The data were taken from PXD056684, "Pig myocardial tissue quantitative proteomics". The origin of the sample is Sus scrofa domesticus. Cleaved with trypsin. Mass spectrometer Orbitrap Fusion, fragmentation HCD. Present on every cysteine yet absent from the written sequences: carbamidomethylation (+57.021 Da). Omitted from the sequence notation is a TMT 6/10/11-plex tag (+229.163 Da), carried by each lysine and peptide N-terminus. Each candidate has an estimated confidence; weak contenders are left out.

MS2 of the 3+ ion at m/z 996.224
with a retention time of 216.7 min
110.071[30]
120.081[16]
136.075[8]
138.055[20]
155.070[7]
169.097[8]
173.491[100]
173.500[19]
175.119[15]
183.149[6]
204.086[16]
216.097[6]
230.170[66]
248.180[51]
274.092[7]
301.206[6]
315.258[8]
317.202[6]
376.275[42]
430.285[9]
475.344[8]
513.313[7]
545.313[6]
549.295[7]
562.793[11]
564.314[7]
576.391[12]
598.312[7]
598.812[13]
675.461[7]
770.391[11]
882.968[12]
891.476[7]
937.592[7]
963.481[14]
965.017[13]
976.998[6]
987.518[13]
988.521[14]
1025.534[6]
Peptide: SIFTVEGAEKEDEGVYVVTVK, fairly confident
Chemical formula: C127[13C]12H223N26[15N]3O42
Theoretical neutral mass: 2985.6519 Da
Intensity explained: 31%
Cleavages seen: 8 of 20
Observed mass: 2985.650 Da
Order not fixed by the main ion series: F3-D12, E13-V15, Y16-V17
Explained peaks:
mz,ion
120.081,imm F
136.075,imm Y
230.170,cleaved tag
317.202,b1
376.275,y1
430.285,b2
475.344,y2
576.391,y3
675.461,y4
882.968,b12++
937.592,y6
1025.534,b15++